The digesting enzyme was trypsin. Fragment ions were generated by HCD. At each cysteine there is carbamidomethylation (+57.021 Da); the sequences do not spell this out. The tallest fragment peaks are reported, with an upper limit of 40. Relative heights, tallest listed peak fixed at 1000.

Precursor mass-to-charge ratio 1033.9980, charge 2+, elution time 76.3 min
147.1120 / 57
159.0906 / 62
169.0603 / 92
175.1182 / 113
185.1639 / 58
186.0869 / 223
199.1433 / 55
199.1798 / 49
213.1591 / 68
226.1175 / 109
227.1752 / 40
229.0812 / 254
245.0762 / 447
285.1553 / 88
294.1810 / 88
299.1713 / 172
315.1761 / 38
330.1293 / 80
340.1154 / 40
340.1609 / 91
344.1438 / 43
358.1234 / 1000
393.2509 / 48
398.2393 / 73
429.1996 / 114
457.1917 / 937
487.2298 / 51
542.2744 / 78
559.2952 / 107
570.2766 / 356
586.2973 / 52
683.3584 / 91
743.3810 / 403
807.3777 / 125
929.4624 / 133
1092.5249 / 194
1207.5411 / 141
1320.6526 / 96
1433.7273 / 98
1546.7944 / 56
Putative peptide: [Acetyl]-ADEVILLDYWPSPFGM[Oxidation]R (strong)
Formula: C96H139N21O28S; Calculated monoisotopic mass: 2065.9819 Da; Precursor mass error: -0.2 ppm; Intensity explained: 77%; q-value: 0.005; Observed mass: 2065.981 Da
Fragment annotation: imm(W) at 159.0906; y1 at 175.1182; internal-VI-CO at 185.1639; internal-IL-CO at 199.1798; internal-VI at 213.1591; internal-IL at 227.1752; b2 at 229.0812; internal-DE at 245.0762; y3-CH4SO at 315.1761; a3 at 330.1293; b3-H2O at 340.1154; internal-DEV at 344.1438; b3 at 358.1234; a4 at 429.1996; b4 at 457.1917; y5-CH4SO at 559.2952; b5 at 570.2766; b6 at 683.3584; y7-CH4SO at 743.3810; y7 at 807.3777; y8-CH4SO at 929.4624; y9-CH4SO at 1092.5249; y10-CH4SO at 1207.5411; y13-CH4SO at 1546.7944